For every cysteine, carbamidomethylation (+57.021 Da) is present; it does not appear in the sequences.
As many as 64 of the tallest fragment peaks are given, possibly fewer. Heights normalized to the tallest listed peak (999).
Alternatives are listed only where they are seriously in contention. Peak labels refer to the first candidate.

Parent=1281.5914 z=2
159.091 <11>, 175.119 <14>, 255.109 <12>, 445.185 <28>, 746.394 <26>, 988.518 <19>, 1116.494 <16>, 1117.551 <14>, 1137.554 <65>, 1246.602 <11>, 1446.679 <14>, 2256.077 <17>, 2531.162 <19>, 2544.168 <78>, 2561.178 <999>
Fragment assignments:
m/z 1137.554: y20²⁺
m/z 445.185: b3
m/z 746.394: y6
m/z 988.518: y8
m/z 2256.077: y20-H2O
m/z 1116.494: b10
m/z 1446.679: y12
m/z 175.119: y1
m/z 1117.551: y9
m/z 159.091: W immonium
m/z 1246.602: y10
First choice: (+42.01)-MDRPLSSSAEAEEELEWQVASR (90%)
Calculated monoisotopic mass: 2561.1704 Da
Error: -0.8 ppm
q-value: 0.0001

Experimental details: Sample details: material: cells. Proteolysis was carried out with trypsin. Instrument used: Orbitrap Fusion Lumos.